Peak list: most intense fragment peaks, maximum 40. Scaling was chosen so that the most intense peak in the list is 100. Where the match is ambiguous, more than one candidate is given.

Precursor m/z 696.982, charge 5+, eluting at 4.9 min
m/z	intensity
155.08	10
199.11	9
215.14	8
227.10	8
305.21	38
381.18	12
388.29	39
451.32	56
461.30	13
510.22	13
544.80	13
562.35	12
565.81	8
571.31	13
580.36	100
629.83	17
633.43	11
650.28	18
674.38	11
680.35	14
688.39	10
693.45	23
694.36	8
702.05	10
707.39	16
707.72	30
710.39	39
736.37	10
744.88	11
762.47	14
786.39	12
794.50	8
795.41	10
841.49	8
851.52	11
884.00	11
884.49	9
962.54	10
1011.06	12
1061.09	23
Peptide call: TPGVGK[+304.2071]EDAAEETVK[+304.2071]PGPEEGTLEK[+304.2071] (prob. 90%)
Modified residues: a TMTpro tag on K6, a TMTpro tag on K15 and a TMTpro tag on K25
Matched intensity: 66%
Bond coverage: 11 of 24
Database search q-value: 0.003
From protein: Microtubule-associated protein 1A (MAP1A, P78559)
Position in protein: 1036-1060
Taxon: Homo sapiens
Observed mass: 3479.874 Da
Order not shown by the fragments: T1-P2, G3-D8, A9-E11, V14-K15, P16-E20
Assignments:
155.08: internal-PG
199.11: b2
215.14: internal-TL
227.10: internal-PE
305.21: cleaved tag
381.18: internal-PGPE
451.32: y1
510.22: internal-PGPEE
544.80: b8 2+
562.35: y2-H2O
571.31: b9-H2O 2+
580.36: y2
633.43: internal-TVK[+304.2071]
680.35: b11 2+
693.45: y3
707.72: b15 3+
736.37: b12-NH3 2+
744.88: b12 2+
786.39: b13-H2O 2+
794.50: y4
795.41: b13 2+
851.52: y5
962.54: y6-H2O
1061.09: b15 2+

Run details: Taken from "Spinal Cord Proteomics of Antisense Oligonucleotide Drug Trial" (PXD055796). The specimen is from Homo sapiens. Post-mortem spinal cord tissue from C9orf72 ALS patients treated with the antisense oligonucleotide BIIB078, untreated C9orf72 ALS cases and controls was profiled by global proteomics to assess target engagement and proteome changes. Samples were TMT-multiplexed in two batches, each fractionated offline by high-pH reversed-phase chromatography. Sample conditions: run type: fraction series; material: spinal cord tissue; extract: high-pH reversed-phase peptide fraction; fraction: 49. Proteins were subjected to digestion with trypsin. Which instrument and fragmentation? Orbitrap Astral and HCD.